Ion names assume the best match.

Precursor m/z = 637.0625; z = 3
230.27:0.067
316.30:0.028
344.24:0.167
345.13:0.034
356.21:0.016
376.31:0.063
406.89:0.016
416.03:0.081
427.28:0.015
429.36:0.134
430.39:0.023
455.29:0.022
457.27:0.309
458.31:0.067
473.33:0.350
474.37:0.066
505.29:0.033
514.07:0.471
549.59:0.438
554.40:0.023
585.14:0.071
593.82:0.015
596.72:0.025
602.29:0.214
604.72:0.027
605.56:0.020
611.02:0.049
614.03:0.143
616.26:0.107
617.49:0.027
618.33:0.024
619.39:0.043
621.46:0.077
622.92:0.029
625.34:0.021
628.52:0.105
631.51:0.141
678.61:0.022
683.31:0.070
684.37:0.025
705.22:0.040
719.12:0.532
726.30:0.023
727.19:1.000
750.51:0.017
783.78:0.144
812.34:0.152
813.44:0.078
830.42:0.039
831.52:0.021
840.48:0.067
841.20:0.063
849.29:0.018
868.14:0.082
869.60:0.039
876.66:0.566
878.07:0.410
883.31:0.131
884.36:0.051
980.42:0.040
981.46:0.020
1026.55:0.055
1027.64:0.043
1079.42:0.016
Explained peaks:
344.24  b1
376.31  y1
416.03  y3 2+
429.36  a2
455.29  y2-H2O
457.27  b2
458.31  b2 iso1
473.33  y2
474.37  y2 iso1
514.07  y5 2+
549.59  y6 2+
554.40  b3
614.03  y7 2+
678.61  y8 2+
683.31  b4
684.37  b4 iso1
719.12  b9 2+
727.19  y9 2+
783.78  y10 2+
812.34  b5
813.44  b5 iso1
883.31  b6
884.36  b6 iso1
980.42  b7
981.46  b7 iso1
Shortlist:
1. [TMT6plex]-NIPEEAPVK[TMT6plex]PK[TMT6plex] (0.99)
Modified residues: a TMT 6/10/11-plex tag on the N-terminus, a TMT 6/10/11-plex tag on K9 and a TMT 6/10/11-plex tag on K11
Elemental formula: C79[13C]12H152N17[15N]3O23
Calculated monoisotopic mass: 1908.1653 Da
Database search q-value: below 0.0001
Source protein: NAD(P) transhydrogenase, mitochondrial (Nnt, Q61941)

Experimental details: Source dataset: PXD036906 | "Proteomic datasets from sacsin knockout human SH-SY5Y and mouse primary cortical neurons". Sample origin: Mus musculus. The proteins were cleaved with trypsin. Peptides were fragmented with CID. Expect fragment mass errors of up to 0.5 m/z.